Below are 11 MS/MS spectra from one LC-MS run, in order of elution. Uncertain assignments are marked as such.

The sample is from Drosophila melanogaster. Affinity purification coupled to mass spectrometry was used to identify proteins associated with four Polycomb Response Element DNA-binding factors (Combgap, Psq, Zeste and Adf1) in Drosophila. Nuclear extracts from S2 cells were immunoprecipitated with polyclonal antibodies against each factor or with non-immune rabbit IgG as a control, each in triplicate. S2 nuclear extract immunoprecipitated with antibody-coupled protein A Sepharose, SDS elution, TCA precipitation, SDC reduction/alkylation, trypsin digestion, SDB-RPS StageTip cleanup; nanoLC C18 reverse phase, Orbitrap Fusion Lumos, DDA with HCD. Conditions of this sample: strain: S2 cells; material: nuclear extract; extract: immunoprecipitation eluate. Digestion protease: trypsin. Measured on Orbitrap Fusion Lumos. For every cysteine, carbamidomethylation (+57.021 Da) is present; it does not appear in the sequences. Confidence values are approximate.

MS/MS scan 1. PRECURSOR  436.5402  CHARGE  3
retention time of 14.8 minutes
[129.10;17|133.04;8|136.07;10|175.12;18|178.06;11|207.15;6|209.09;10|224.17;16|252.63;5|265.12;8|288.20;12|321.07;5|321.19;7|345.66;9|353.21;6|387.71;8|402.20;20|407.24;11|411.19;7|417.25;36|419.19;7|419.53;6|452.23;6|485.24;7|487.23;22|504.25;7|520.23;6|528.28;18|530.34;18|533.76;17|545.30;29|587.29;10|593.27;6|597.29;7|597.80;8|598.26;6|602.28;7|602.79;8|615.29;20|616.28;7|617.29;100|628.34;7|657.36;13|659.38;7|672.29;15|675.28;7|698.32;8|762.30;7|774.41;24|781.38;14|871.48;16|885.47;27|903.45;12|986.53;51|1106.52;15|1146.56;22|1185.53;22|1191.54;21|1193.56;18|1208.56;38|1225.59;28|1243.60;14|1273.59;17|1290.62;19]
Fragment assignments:
| m/z | ion |
|---|---|
| 175.12 | y1 |
| 288.20 | y2 |
| 417.25 | y3 |
| 545.30 | y4 |
| 487.23 | b4 |
| 615.29 | b5 |
| 528.28 | y4-NH3 |
| 628.34 | y5-CH4SO |
| 598.26 | b5-NH3 |
| 698.32 | b6-CH4SO |
Call: TRDNQM[Oxidation]QELR via the M+1 peak
Chance of being right: 50%
Other contenders: TRDNQM[Oxidation]Q[Deamidated]ELR - 20%; TRDNQ[Deamidated]M[Oxidation]QELR - 15%
A deamidated peptide is hard to tell from a heavier isotope of the unmodified one.

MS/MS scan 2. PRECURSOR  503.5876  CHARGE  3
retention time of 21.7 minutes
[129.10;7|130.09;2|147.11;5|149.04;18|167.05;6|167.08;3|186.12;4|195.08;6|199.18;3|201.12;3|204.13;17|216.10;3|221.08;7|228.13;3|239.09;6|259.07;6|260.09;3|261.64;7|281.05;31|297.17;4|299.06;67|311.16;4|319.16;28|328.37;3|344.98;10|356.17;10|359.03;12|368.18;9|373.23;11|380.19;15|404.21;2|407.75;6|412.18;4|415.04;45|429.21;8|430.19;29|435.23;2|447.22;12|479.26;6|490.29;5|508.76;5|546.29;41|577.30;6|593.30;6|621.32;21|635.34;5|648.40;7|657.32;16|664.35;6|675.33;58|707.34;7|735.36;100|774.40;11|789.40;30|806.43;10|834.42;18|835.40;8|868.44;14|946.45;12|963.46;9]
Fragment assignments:
| m/z | ion |
|---|---|
| 147.11 | y1 |
| 204.13 | y2 |
| 319.16 | y3 |
| 447.22 | y4 |
| 546.29 | y5 |
| 675.33 | y6 |
| 774.40 | y7 |
| 577.30 | y11++ |
| 356.17 | b3 |
| 621.32 | b6 |
| 311.16 | b6++ |
| 735.36 | b7 |
| 368.18 | b7++ |
| 834.42 | b8 |
| 963.46 | b9 |
| 129.10 | y1-H2O |
| 130.09 | y1-NH3 |
| 186.12 | y2-H2O |
| 429.21 | y4-H2O |
| 430.19 | y4-NH3 |
| 657.32 | y6-H2O |
| 946.45 | b9-NH3 |
| 806.43 | a8 |
| 228.13 | internal VQ |
| 380.19 | internal PPAN |
| 479.26 | internal PPANV |
Call: FAHPPANVEVQN[Deamidated]GK
Chance of being right: 99%

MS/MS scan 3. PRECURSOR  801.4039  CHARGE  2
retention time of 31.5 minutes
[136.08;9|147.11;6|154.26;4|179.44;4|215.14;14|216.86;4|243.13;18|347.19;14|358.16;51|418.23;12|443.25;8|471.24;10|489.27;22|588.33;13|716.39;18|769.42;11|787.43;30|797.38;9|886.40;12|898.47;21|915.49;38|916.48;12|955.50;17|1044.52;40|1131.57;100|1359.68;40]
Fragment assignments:
| m/z | ion |
|---|---|
| 147.11 | y1 |
| 347.19 | y3 |
| 418.23 | y4 |
| 489.27 | y5 |
| 588.33 | y6 |
| 716.39 | y7 |
| 787.43 | y8 |
| 915.49 | y9 |
| 1044.52 | y10 |
| 1131.57 | y11 |
| 1359.68 | y13 |
| 243.13 | b2 |
| 358.16 | b3 |
| 471.24 | b4 |
| 769.42 | y8-H2O |
| 898.47 | y9-NH3 |
| 797.38 | b7-H2O |
| 215.14 | a2 |
| 443.25 | a4 |
Call: IEDLSQ[Deamidated]QAQVAAAEK
Chance of being right: 90%
Other contenders: IEDLSQQ[Deamidated]AQVAAAEK - 5%
Too few site-determining ions to place the modification firmly.

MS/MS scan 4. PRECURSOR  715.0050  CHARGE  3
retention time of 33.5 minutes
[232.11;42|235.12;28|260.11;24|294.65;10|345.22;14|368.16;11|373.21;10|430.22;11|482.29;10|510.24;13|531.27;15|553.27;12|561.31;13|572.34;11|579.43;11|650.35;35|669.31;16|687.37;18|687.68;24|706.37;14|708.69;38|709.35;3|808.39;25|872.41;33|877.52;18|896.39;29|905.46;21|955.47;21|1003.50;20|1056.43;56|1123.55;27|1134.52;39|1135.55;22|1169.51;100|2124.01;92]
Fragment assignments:
| m/z | ion |
|---|---|
| 345.22 | y3 |
| 482.29 | y4 |
| 872.41 | y8 |
| 510.24 | y9++ |
| 1134.52 | y10 |
| 235.12 | b2 |
| 808.39 | b9 |
| 1123.55 | b12 |
| 553.27 | b12-H2O++ |
Call: HPALTGGSSSIDFGDM[Oxidation]AHGLR via the M+1 peak
Chance of being right: 90%

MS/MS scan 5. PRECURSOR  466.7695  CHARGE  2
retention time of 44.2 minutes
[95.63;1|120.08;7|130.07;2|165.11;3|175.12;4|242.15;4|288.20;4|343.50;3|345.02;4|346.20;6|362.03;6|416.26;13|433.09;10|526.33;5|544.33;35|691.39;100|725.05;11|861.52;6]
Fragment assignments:
| m/z | ion |
|---|---|
| 175.12 | y1 |
| 288.20 | y2 |
| 416.26 | y3 |
| 544.33 | y4 |
| 691.39 | y5 |
| 346.20 | y5++ |
| 242.15 | b3 |
| 120.08 | immonium F |
Call: AGIFQQLR
Chance of being right: 99%

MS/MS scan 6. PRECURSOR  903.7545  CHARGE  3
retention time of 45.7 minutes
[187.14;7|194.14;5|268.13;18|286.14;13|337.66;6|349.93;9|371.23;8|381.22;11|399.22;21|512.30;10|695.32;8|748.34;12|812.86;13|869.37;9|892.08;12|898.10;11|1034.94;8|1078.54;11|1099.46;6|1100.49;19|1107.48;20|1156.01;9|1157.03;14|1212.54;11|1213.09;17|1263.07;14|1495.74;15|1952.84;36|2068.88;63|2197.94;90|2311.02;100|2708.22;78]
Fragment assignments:
| m/z | ion |
|---|---|
| 748.34 | y14++ |
| 812.86 | y15++ |
| 2068.88 | y19 |
| 1034.94 | y19++ |
| 2197.94 | y20 |
| 1099.46 | y20++ |
| 2311.02 | y21 |
| 1156.01 | y21++ |
| 1212.54 | y22++ |
| 1263.07 | y23++ |
| 286.14 | b3 |
| 399.22 | b4 |
| 512.30 | b5 |
| 268.13 | b3-H2O |
| 381.22 | b4-H2O |
| 371.23 | a4 |
Call: PSTIIEDSELESSDVSSHTSFQSAR
Chance of being right: 90%

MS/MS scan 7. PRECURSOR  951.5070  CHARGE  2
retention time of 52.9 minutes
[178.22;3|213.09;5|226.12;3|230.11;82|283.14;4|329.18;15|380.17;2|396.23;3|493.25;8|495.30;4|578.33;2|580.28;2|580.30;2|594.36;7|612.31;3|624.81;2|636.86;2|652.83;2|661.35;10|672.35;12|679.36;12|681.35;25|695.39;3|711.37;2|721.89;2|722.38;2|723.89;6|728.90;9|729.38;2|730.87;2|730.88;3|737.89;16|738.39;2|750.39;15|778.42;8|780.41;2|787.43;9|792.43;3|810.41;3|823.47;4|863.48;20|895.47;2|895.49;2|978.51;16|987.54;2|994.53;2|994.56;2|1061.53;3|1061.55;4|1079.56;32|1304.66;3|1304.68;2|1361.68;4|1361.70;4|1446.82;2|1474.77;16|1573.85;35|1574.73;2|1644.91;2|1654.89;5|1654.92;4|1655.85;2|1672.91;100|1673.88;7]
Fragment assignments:
| m/z | ion |
|---|---|
| 230.11 | y2 |
| 329.18 | y3 |
| 823.47 | y8 |
| 380.17 | b4 |
| 493.25 | b5 |
| 580.28 | b6 |
| 679.36 | b7 |
| 750.39 | b8 |
| 863.48 | b9 |
| 978.51 | b10 |
| 1079.56 | b11 |
| 1304.66 | b13 |
| 652.83 | b13++ |
| 1361.68 | b14 |
| 681.35 | b14++ |
| 1474.77 | b15 |
| 737.89 | b15++ |
| 1573.85 | b16 |
| 787.43 | b16++ |
| 1672.91 | b17 |
| 213.09 | y2-NH3 |
| 661.35 | b7-H2O |
| 1061.53 | b11-H2O |
| 580.30 | b12-NH3++ |
| 672.35 | b14-H2O++ |
| 728.90 | b15-H2O++ |
| 729.38 | b15-NH3++ |
| 778.42 | b16-H2O++ |
| 1654.89 | b17-H2O |
| 1644.91 | a17 |
| 226.12 | internal PQ |
| 283.14 | internal PQG |
| 396.23 | internal PQGL |
| 495.30 | internal PQGLV |
Call: GAHNISVAIDTPQGLVVPN
Chance of being right: 99%

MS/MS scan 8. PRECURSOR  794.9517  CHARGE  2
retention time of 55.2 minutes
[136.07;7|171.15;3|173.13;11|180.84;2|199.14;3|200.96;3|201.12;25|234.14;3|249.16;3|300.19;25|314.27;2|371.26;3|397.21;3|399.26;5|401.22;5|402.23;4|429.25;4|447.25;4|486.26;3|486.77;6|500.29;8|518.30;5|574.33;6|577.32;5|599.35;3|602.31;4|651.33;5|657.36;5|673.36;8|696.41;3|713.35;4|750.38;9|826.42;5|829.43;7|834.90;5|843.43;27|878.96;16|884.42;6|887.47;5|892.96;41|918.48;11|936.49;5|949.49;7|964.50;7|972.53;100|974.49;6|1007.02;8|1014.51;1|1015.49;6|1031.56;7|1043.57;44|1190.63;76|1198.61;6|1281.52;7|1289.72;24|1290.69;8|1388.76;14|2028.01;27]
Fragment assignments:
| m/z | ion |
|---|---|
| 577.32 | y5 |
| 972.53 | y9 |
| 486.77 | y9++ |
| 1043.57 | y10 |
| 1190.63 | y11 |
| 1289.72 | y12 |
| 1388.76 | y13 |
| 201.12 | b2 |
| 300.19 | b3 |
| 399.26 | b4 |
| 599.35 | b6-H2O |
| 696.41 | b7-H2O |
| 173.13 | a2 |
| 171.15 | internal VV-CO |
| 199.14 | internal VV |
Call: TVVVFAPANITTEVK
Chance of being right: 90%

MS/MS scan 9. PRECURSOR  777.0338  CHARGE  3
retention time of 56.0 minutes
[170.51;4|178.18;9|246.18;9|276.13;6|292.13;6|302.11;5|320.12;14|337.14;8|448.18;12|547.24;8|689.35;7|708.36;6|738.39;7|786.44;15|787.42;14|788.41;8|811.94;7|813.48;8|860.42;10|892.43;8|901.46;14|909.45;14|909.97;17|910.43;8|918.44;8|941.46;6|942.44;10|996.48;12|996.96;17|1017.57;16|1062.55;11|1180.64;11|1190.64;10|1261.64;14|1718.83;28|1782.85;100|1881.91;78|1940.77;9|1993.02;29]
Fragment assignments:
| m/z | ion |
|---|---|
| 246.18 | y2 |
| 787.42 | y7 |
| 1190.64 | y10 |
| 738.39 | y13++ |
| 1782.85 | y15 |
| 1881.91 | y16 |
| 941.46 | y16++ |
| 320.12 | b3 |
| 448.18 | b4 |
| 1718.83 | y15-CH4SO |
| 909.45 | y16-CH4SO++ |
| 996.48 | y17-H2O++ |
| 996.96 | y17-NH3++ |
| 302.11 | b3-H2O |
| 292.13 | a3 |
| 276.13 | internal FQ |
Call: DGFQVCM[Oxidation]DVAQFKPSELN[Deamidated]VK
Chance of being right: 50%
Other contenders: DGFQVCM[Oxidation]DVAQ[Deamidated]FKPSELNVK - 40%
Too few site-determining ions to place the modification firmly.

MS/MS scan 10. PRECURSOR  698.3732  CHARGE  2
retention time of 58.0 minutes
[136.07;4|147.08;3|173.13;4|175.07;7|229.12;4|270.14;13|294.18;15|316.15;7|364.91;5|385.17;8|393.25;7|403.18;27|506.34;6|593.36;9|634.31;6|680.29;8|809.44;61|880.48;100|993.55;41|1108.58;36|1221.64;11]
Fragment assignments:
| m/z | ion |
|---|---|
| 294.18 | y2 |
| 393.25 | y3 |
| 593.36 | y5 |
| 809.44 | y7 |
| 880.48 | y8 |
| 993.55 | y9 |
| 1108.58 | y10 |
| 175.07 | b2 |
| 403.18 | b4 |
| 270.14 | b3-H2O |
| 385.17 | b4-H2O |
| 147.08 | a2 |
| 229.12 | internal LD |
| 316.15 | internal SLD |
Call: SSLDLASESLVFK
Chance of being right: 99%

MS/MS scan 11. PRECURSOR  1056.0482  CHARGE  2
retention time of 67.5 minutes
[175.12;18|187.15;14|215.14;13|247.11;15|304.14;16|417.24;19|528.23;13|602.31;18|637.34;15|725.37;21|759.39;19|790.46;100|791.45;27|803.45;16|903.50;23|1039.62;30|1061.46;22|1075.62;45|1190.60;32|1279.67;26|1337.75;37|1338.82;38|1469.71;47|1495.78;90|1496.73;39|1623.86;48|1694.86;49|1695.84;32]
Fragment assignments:
| m/z | ion |
|---|---|
| 175.12 | y1 |
| 417.24 | y3 |
| 790.46 | y6 |
| 1075.62 | y9 |
| 1495.78 | y13 |
| 1623.86 | y14 |
| 247.11 | b2 |
| 1694.86 | b16 |
| 187.15 | internal TI-CO |
| 215.14 | internal TI |
Call: M[Oxidation]VGLAQGTFDATIPYLLER
Chance of being right: 90%